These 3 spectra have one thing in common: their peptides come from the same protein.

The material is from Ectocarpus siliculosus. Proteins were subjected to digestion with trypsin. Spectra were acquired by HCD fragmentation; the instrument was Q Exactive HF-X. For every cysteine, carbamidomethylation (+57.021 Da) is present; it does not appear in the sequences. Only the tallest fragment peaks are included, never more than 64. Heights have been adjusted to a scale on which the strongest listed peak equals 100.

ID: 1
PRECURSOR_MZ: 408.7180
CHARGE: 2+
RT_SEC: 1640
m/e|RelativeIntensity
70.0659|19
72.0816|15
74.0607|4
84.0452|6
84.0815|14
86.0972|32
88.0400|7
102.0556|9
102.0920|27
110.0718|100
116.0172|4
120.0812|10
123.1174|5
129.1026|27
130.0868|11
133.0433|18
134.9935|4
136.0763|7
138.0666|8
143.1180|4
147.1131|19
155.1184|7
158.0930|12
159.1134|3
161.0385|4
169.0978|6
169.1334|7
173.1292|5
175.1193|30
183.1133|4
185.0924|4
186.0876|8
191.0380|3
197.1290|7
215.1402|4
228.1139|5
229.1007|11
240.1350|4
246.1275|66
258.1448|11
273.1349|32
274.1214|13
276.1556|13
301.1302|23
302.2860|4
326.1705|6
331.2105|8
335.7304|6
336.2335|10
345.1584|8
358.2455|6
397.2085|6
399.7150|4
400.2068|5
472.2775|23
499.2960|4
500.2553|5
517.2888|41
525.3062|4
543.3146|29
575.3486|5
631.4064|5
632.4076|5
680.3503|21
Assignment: CLAPVEK
Assignment confidence: confident
Competing matches: none
Peak assignments: 70.07 [imm P], 72.08 [imm V], 84.05 [imm E-H2O], 84.08 [imm K-NH3], 86.10 [imm L/I], 102.06 [imm E], 129.10 [y1-H2O], 130.09 [y1-NH3], 133.04 [a1], 147.11 [y1], 246.13 [a2], 258.14 [y2-H2O], 274.12 [b2], 276.16 [y2], 326.17 [PVE internal], 345.16 [b3], 397.21 [APVE internal], 399.72 [p-H2O^2], 400.21 [p-NH3^2], 472.28 [y4], 525.31 [y5-H2O], 543.31 [y5]

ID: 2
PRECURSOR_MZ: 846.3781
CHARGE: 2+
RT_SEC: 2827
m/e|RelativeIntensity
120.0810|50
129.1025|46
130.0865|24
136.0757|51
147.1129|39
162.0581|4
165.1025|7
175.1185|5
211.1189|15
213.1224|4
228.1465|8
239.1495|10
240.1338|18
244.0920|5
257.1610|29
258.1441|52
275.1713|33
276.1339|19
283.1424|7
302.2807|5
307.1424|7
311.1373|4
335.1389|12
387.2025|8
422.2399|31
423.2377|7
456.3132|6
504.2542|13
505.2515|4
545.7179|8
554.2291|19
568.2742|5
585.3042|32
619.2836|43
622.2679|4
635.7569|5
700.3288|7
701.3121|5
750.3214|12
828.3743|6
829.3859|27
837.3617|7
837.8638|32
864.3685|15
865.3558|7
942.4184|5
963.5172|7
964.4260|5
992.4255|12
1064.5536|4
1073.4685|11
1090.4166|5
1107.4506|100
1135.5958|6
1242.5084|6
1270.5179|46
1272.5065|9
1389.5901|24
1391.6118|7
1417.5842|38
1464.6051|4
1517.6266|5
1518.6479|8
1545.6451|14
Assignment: ARFEDMNQDYFQK
Assignment confidence: confident
Competing matches: none
Peak assignments: 120.08 [imm F], 129.10 [y1-H2O], 130.09 [y1-NH3], 136.08 [imm Y], 147.11 [y1], 211.12 [b2-NH3], 228.15 [b2], 244.09 [QD internal], 257.16 [y2-H2O], 258.14 [y2-NH3], 275.17 [y2], 276.13 [FQ internal], 283.14 [YF-CO internal], 311.14 [YF internal], 422.24 [y3], 504.25 [b4], 545.72 [b9-NH3^2], 554.23 [b9^2], 568.27 [y4-NH3], 585.30 [y4], 619.28 [b5], 635.76 [b10^2], 700.33 [y5], 750.32 [b6], 837.36 [p-H2O^2], 837.86 [p-NH3^2], 864.37 [b7], 964.43 [a8], 992.43 [b8], 1073.47 [y8], 1090.42 [b9-NH3], 1107.45 [b9], 1270.52 [b10], 1389.59 [a11], 1417.58 [b11], 1464.61 [y11], 1545.65 [b12]

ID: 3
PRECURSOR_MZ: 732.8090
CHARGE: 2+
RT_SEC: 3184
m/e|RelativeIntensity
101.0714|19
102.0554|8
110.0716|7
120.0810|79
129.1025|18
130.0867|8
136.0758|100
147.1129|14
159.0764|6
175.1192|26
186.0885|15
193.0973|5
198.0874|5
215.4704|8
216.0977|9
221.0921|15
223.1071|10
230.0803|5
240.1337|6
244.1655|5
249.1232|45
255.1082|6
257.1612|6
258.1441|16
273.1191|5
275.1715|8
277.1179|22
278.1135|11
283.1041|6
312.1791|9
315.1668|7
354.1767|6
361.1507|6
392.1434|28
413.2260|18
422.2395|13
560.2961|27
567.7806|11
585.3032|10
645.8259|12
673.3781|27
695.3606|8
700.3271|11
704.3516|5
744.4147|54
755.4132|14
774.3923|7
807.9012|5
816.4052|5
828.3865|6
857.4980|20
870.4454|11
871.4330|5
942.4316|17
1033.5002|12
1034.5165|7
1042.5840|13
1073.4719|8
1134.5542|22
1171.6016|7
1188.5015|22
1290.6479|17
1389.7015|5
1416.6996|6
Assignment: FEDMNQDYFQK
Assignment confidence: confident
Competing matches: none
Peak assignments: 101.07 [imm Q], 102.06 [imm E], 120.08 [imm F], 129.10 [y1-H2O], 130.09 [y1-NH3], 136.08 [imm Y], 147.11 [y1], 249.12 [a2], 257.16 [y2-H2O], 258.14 [y2-NH3], 275.17 [y2], 277.12 [b2], 392.14 [b3], 422.24 [y3], 585.30 [y4], 700.33 [y5], 828.39 [y6], 942.43 [y7], 1073.47 [y8], 1188.50 [y9]
Apparently also in the isolation window: YSQGNVSAVGVTYDGHTALTR [z=3] - 175.12 [y1], 755.41 [y7], 870.45 [y8], 1033.50 [y9], 1134.55 [y10], 1290.65 [y12]

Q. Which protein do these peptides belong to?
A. Molecular chaperones HSP70/HSC70, HSP70 superfamily (HSP, D8LI58).

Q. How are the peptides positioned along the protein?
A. ARFEDMNQDYFQK (350-362), FEDMNQDYFQK (352-362), CLAPVEK (363-369).

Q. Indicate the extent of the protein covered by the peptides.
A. The protein has 711 residues and they cover 20 of them (3%).